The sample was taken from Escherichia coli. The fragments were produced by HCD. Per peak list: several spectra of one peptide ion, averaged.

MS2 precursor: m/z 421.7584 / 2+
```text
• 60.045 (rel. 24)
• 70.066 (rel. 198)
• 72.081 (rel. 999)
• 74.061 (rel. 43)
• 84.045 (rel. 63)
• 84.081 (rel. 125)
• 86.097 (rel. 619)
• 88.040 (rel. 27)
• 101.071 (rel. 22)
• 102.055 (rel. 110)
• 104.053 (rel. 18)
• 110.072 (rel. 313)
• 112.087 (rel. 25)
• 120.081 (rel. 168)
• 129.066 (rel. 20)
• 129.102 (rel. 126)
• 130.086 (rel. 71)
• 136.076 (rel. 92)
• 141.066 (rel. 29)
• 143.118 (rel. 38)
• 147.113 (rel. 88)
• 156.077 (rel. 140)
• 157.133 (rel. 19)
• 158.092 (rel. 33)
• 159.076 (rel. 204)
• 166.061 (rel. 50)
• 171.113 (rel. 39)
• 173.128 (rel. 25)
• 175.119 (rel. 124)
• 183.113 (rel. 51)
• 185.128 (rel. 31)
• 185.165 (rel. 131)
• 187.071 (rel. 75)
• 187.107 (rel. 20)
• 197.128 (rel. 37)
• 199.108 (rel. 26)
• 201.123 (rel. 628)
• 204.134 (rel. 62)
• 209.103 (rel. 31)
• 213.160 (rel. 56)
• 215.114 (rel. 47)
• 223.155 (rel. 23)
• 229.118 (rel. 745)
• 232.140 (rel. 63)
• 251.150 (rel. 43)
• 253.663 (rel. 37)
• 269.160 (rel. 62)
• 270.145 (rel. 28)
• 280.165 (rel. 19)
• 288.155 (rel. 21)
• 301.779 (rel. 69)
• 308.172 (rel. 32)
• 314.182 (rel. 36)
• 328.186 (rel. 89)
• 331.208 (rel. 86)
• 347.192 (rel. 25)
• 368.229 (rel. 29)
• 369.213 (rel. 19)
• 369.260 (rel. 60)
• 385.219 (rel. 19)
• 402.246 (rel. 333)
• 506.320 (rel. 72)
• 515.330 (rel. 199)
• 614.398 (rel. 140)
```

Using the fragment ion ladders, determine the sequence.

The precursor at m/z 421.7584 with charge 2+ has a neutral mass of 841.502 Da.

y ladder as read from the C-terminus, with water plus a proton (19.018) as the base:
y1 175.119: +156.101 = R
y2 232.140: +57.021 = G
y3 331.208: +99.068 = V
y4 402.246: +71.038 = A
y5 515.330: +113.084 = L/I
y6 614.398: +99.068 = V
MH+ - last y ion: 228.11 = a gap (could be D + L/I, or E + V, or M + P, in either order)

b ladder, read from the N-terminal end, beginning with a proton (1.007):
b2 229.118: +228.111 = a gap (could be D + L/I, or E + V, or M + P, in either order)
b3 328.186: +99.068 = V

So far the sequence reads [228.111 Da]VLAVGR, with masses in place of the unread parts. Read L as L or I.

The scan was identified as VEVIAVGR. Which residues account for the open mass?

228.111 Da is VE, whose residues add up to 228.111.
Total: 841.502 Da calculated, 841.502 Da from the precursor.

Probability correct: 0.99
Fragment ions:
- imm. V, 72.08
- imm. E-H2O, 84.05
- imm. L/I, 86.10
- imm. E, 102.06
- imm. R-NH3, 112.09
- AV-CO internal, 143.12
- IA-CO internal, 157.13
- y_1-NH3+, 158.09
- AV internal, 171.11
- y_1+, 175.12
- IA internal, 185.13
- VI-CO internal, 185.17
- a_2+, 201.12
- VI internal, 213.16
- y_2-NH3+, 215.11
- b_2+, 229.12
- y_2+, 232.14
- y_3-NH3+, 314.18
- b_3+, 328.19
- y_3+, 331.21
- y_4-NH3+, 385.22
- y_4+, 402.25
- y_5+, 515.33
- y_6+, 614.40